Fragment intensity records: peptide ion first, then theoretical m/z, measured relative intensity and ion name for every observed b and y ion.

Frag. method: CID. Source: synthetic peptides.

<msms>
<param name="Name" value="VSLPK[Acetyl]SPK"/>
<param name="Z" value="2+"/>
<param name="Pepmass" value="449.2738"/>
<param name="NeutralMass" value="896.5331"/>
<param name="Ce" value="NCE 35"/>
<mz_array>187.108 244.166 300.192 331.198 356.224 399.740 501.303 567.350 598.356 654.382 711.440 798.472</mz_array>
<intensity_array>8 1 14 5 43 3 2 3 100 1 25 8</intensity_array>
<annotation>"b2" "y2" "b3" "y3" "y6²⁺" "y7²⁺" "y4" "b5" "y5" "b6" "y6" "y7"</annotation>
</msms>

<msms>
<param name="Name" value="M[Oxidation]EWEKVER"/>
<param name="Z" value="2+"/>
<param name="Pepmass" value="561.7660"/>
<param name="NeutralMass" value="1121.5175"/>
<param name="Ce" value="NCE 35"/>
<mz_array>175.119 277.085 304.162 403.230 423.727 463.165 488.248 531.325 592.207 660.367 819.371 846.447 948.413 975.489</mz_array>
<intensity_array>17 22 28 44 56 33 11 83 22 61 11 100 22 11</intensity_array>
<annotation>"y1" "b2" "y2" "y3" "y6²⁺" "b3" "y7²⁺" "y4" "b4" "y5" "b6" "y6" "b7" "y7"</annotation>
</msms>

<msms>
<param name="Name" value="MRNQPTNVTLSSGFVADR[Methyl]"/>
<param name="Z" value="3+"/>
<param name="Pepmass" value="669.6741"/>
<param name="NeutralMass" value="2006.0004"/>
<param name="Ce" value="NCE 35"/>
<mz_array>189.135 288.149 304.162 311.171 314.155 339.682 375.199 383.198 421.701 426.714 471.235 474.267 483.256 521.759 530.250 533.780 578.301 583.314 621.336 627.303 640.336 678.357 693.843 728.351 739.386 765.389 767.378 803.415 816.912 842.394 852.421 860.437 909.944 938.487 941.462 965.505 1042.510 1066.553 1155.594 1165.621</mz_array>
<intensity_array>2 1 12 3 1 1 31 2 4 6 18 34 6 34 8 9 73 8 86 4 10 78 29 3 7 45 24 3 36 4 100 1 6 1 10 16 7 14 3 1</intensity_array>
<annotation>"y1" "b2" "y2" "y5²⁺" "b5²⁺" "y6²⁺" "y3" "y7²⁺" "b7²⁺" "y8²⁺" "b8²⁺" "y4" "y9²⁺" "b9²⁺" "b4" "y10²⁺" "b10²⁺" "y11²⁺" "y5" "b5" "y12²⁺" "y6" "b13²⁺" "b6" "y14²⁺" "y7" "b14²⁺" "y15²⁺" "b15²⁺" "b7" "y8" "y16²⁺" "b17²⁺" "y17²⁺" "b8" "y9" "b9" "y10" "b10" "y11"</annotation>
</msms>

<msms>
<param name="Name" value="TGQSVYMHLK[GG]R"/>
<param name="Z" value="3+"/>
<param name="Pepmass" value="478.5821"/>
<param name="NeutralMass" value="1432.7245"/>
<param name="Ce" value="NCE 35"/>
<mz_array>159.076 175.119 287.135 334.204 374.167 399.724 417.257 481.255 530.341 574.306 630.314 638.335 666.846 667.400 798.440</mz_array>
<intensity_array>9 2 8 9 3 7 4 2 23 100 33 45 21 20 1</intensity_array>
<annotation>"b2" "y1" "b3" "y4²⁺" "b4" "y5²⁺" "y2" "y6²⁺" "y3" "y8²⁺" "b10²⁺" "y9²⁺" "y10²⁺" "y4" "y5"</annotation>
</msms>

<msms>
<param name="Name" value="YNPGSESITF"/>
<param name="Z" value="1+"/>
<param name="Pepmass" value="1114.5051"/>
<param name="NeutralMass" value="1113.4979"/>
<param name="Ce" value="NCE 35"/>
<mz_array>467.250 648.262 683.325 735.294 837.399 848.378 949.426</mz_array>
<intensity_array>2 4 2 4 100 30 19</intensity_array>
<annotation>"y4" "b6" "y6" "b7" "y8" "b8" "b9"</annotation>
</msms>

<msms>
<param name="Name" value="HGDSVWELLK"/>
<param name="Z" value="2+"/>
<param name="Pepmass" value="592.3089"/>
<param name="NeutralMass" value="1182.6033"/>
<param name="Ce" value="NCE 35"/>
<mz_array>195.088 248.611 260.197 310.115 341.651 373.281 397.147 406.172 462.714 496.215 502.324 519.256 682.294 688.403 787.471 811.337 874.503 924.421 989.530 1037.505 1046.552</mz_array>
<intensity_array>15 2 16 13 5 24 5 11 8 19 12 2 16 24 11 69 37 68 49 58 100</intensity_array>
<annotation>"b2" "b5²⁺" "y2" "b3" "b6²⁺" "y3" "b4" "b7²⁺" "b8²⁺" "b5" "y4" "b9²⁺" "b6" "y5" "y6" "b7" "y7" "b8" "y8" "b9" "y9"</annotation>
</msms>

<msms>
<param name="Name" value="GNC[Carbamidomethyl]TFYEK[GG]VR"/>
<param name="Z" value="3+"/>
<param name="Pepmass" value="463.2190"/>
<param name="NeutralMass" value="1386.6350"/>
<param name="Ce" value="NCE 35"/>
<mz_array>172.072 175.119 258.666 274.187 323.188 332.102 404.719 433.150 478.253 516.325 528.777 557.735 580.218 607.269 608.793 645.368 665.814 743.282 808.431 872.324 955.500</mz_array>
<intensity_array>14 8 13 21 17 9 100 8 37 23 48 5 12 2 95 17 1 4 4 1 1</intensity_array>
<annotation>"b2" "y1" "y3²⁺" "y2" "y4²⁺" "b3" "y5²⁺" "b4" "y6²⁺" "y3" "y7²⁺" "b8²⁺" "b5" "b9²⁺" "y8²⁺" "y4" "y9²⁺" "b6" "y5" "b7" "y6"</annotation>
</msms>